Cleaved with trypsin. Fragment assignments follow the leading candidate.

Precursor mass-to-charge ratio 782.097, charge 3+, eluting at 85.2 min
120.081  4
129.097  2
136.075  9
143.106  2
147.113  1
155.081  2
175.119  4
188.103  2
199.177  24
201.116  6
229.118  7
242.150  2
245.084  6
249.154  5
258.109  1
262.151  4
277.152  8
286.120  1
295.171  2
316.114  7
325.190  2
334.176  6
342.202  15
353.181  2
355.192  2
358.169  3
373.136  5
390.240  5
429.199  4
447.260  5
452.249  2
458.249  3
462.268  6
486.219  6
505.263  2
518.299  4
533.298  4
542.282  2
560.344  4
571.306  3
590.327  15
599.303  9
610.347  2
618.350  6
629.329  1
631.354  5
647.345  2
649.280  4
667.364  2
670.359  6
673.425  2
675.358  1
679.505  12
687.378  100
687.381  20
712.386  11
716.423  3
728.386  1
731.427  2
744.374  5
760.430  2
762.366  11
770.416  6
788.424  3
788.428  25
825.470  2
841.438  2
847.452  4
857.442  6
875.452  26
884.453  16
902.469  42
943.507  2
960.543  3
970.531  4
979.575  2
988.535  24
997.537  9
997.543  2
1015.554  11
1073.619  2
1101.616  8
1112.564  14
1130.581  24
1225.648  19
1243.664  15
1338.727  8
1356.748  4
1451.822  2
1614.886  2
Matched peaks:
687.378,y7
902.469,y9
875.452,b8
788.428,y8
1130.581,y11
988.535,b9
1225.648,y12-18
884.453,y9-18
590.327,y6
342.202,b3
1243.664,y12
1112.564,y11-18
1015.554,y10
712.386,b7
599.303,b6
136.075,imm. Y
1338.727,y13-18
277.152,int IY
1101.616,b10
229.118,int LD
316.114,int DEA
462.268,y4
770.416,y8-18
334.176,int GIY
857.442,b8-18
373.136,int DEAG
447.260,int GIYL
390.240,int IYL
970.531,b9-18
262.151,y2
175.119,y1
847.452,a8
1356.748,y13
429.199,int LDEA
571.306,a6
960.543,a9
1451.822,y14-18
542.282,b5
242.150,int AGI
155.081,int PG
997.543,y10-18
1614.886,y15-18
1073.619,a10
258.109,int EAG
Best candidate: LLDEAGIYLILDLNTPGASISR (very high, 98%)
Molecular formula: C105H174N26O34 | Theoretical neutral mass: 2343.2686 Da | Cleavages seen: 16 of 21 | Precursor neutral mass: 2343.269 Da | Order taken from the database: L1-D3, E4-A5, G17-A18, S19-I20